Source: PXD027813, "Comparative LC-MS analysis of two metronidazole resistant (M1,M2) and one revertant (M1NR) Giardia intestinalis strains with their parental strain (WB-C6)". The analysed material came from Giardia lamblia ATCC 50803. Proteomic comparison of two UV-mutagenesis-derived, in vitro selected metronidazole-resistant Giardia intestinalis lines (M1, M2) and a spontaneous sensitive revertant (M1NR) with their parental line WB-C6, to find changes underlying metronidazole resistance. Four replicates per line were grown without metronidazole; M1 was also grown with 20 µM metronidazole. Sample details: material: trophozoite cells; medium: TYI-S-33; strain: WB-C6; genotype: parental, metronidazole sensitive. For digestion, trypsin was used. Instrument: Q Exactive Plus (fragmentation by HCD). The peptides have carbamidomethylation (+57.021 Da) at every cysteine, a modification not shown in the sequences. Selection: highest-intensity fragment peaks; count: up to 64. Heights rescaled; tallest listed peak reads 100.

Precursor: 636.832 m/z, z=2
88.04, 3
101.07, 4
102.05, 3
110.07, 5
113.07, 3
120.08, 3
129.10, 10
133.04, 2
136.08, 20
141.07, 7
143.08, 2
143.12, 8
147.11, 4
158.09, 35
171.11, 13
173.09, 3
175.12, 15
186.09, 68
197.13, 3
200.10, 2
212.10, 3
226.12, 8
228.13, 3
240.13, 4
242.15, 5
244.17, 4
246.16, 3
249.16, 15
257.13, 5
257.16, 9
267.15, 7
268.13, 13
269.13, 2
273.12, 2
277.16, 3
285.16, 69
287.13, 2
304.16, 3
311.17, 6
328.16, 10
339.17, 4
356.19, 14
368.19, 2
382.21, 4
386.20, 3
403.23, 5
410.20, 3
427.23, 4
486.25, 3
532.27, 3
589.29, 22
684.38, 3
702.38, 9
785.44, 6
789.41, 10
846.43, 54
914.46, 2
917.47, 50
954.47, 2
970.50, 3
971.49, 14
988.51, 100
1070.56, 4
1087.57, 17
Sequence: NAVAAGSLGEVER, probability 99%
Modifications: none
Molecular formula: C52H89N17O20
Calculated mass: 1271.6470 Da
Explained intensity: 77%
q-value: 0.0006
Source protein: Ankyrin repeat protein 1 (GL50803_0017568, A0A644F7J0)
Protein positions: 13-25
Protein's organism: Giardia intestinalis
Neutral mass: 1271.649 Da
Matched peaks:
88.04, 3 [?]
101.07, 4 [?]
102.05, 3 [imm. E]
110.07, 5 [?]
113.07, 3 [?]
120.08, 3 [?]
129.10, 10 [?]
133.04, 2 [?]
136.08, 20 [?]
141.07, 7 [?]
143.08, 2 [AA internal]
143.12, 8 [AV-CO internal]
147.11, 4 [?]
158.09, 35 [a2]
171.11, 13 [AV internal]
173.09, 3 [?]
175.12, 15 [y1]
186.09, 68 [b2]
197.13, 3 [?]
200.10, 2 [AAG internal]
212.10, 3 [?]
226.12, 8 [?]
228.13, 3 [?]
240.13, 4 [?]
242.15, 5 [AVA internal]
244.17, 4 [?]
246.16, 3 [?]
249.16, 15 [?]
257.13, 5 [?]
257.16, 9 [a3]
267.15, 7 [b3-H2O]
268.13, 13 [b3-NH3]
269.13, 2 [?]
273.12, 2 [?]
277.16, 3 [?]
285.16, 69 [b3]
287.13, 2 [y2-NH3]
304.16, 3 [y2]
311.17, 6 [?]
328.16, 10 [?]
339.17, 4 [b4-NH3]
356.19, 14 [b4]
368.19, 2 [?]
382.21, 4 [?]
386.20, 3 [y3-NH3]
403.23, 5 [y3]
410.20, 3 [b5-NH3]
427.23, 4 [b5]
486.25, 3 [y10-NH3^2]
532.27, 3 [y4]
589.29, 22 [y5]
684.38, 3 [?]
702.38, 9 [y6]
785.44, 6 [?]
789.41, 10 [y7]
846.43, 54 [y8]
914.46, 2 [?]
917.47, 50 [y9]
954.47, 2 [?]
970.50, 3 [y10-H2O]
971.49, 14 [?]
988.51, 100 [y10]
1070.56, 4 [?]
1087.57, 17 [y11]